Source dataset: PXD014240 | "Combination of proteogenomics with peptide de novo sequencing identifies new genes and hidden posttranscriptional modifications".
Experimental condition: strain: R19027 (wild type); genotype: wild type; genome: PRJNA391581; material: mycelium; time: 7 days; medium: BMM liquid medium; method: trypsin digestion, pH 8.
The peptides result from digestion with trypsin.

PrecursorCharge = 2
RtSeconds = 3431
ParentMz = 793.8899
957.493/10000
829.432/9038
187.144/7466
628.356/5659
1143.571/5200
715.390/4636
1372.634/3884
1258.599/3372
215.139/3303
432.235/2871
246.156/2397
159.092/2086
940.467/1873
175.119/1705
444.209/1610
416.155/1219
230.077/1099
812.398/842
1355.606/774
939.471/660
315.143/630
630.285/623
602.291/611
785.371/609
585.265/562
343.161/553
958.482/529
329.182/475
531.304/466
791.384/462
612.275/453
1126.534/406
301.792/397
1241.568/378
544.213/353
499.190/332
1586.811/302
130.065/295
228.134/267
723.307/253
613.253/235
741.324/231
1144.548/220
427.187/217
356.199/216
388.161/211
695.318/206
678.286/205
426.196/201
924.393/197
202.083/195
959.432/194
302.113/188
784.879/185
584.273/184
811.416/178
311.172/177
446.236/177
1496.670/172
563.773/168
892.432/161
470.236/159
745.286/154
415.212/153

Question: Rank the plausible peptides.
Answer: TLNDWQNSPVWAR, high

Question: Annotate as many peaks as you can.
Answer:
159.09 immonium W
175.12 y1
187.14 a2
202.08 internal-NS
215.14 b2
228.13 internal-LN
230.08 internal-ND
246.16 y2
302.11 internal-DW
311.17 b3-H2O
315.14 internal-WQ
329.18 b3
343.16 internal-LND
416.16 internal-NDW
426.20 b4-H2O
427.19 b4-NH3
432.24 y3
444.21 b4
531.30 y4
544.21 internal-NDWQ
563.77 y9-NH3^2
602.29 a5
612.28 b5-H2O
628.36 y5
630.29 b5
715.39 y6
741.32 b6-NH3
784.88 p-H2O^2
785.37 p-NH3^2
811.42 y7-H2O
812.40 y7-NH3
829.43 y7
939.47 y8-H2O
940.47 y8-NH3
957.49 y8
1126.53 y9-NH3
1143.57 y9
1241.57 y10-NH3
1258.60 y10
1355.61 y11-NH3
1372.63 y11

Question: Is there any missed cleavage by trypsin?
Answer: There are none.

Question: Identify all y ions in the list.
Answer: y1, y2, y3, y4, y5, y6, y7, y8, y9, y10 and y11.